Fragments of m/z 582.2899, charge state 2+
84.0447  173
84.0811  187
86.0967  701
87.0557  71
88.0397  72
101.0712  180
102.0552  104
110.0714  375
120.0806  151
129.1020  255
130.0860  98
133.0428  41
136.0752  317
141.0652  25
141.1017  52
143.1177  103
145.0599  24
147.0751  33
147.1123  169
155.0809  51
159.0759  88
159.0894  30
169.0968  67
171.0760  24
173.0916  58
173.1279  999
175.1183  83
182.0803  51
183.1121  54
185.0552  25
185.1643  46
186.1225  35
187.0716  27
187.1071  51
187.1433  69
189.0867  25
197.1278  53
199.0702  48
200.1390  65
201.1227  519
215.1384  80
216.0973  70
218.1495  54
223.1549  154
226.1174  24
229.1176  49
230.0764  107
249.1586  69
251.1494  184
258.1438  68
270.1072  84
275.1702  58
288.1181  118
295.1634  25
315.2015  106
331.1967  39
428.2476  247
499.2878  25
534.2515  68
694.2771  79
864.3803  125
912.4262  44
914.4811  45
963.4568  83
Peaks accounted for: imm(Q-NH3) (84.0447), imm(K-NH3) (84.0811), imm(L/I) (86.0967), imm(D) (88.0397), imm(Q) (101.0712), y1-H2O (129.1020), y1-NH3 (130.0860), imm(C(cam)) (133.0428), y1 (147.1123), a2 (173.1279), b2-H2O (183.1121), b2 (201.1227), y2-NH3 (258.1438), y2 (275.1702), y5 (534.2515), y6 (694.2771), y8 (864.3803), y9 (963.4568)
Potential peptides:
  TVVGIC(+57.02)GSDQK: confident
Modifications: carbamidomethylation on C6
Monoisotopic mass: 1162.5652 Da
Precursor error: +0.0 ppm
Source protein: Prostaglandin reductase 2 (ptgr2, Q6DEI9)
Position in protein: 221-231
Order taken from the database: T1-V2, G4-I5, G7-D9

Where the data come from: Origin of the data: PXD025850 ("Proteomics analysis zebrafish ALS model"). This one is from Danio rerio. Experimental condition: material: whole larvae; time: 6 days post fertilization. Digestion of the proteins employed trypsin. The data come from Q Exactive.